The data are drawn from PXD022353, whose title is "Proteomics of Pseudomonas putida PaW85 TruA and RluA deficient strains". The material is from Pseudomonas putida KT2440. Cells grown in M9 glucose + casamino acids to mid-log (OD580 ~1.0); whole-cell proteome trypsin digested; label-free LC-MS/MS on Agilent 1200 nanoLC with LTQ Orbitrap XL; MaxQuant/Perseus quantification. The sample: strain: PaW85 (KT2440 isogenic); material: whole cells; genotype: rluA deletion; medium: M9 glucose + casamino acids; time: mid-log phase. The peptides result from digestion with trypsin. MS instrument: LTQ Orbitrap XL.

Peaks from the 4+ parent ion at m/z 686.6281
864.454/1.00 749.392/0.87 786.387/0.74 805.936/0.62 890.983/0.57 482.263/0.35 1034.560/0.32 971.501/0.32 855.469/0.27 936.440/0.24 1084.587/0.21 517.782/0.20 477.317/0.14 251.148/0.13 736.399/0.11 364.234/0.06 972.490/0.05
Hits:
#1 HLIIGSDQVAVLGEQVLGKPHTFER [high]
Modifications: none | Monoisotopic mass: 2742.4817 Da | Precursor error: +0.6 ppm | Intensity explained: 95% | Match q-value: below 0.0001 | Source protein: 7-methyl-GTP pyrophosphatase (maf-2, Q88LM1) | Protein positions: 63-87 | Residues the ladder does not order: H1-L2, G5-D7, G13-V16, G18-K19, P20-R25
Identified fragments:
y_6	786.39
y_8	971.50
y_9	1084.59
y_13(2+)	749.39
y_14(2+)	805.94
y_15(2+)	855.47
y_16(2+)	890.98
b_2	251.15
b_3	364.23
b_4	477.32
b_7	736.40
b_8	864.45
b_9(2+)	482.26
b_10	1034.56
b_10(2+)	517.78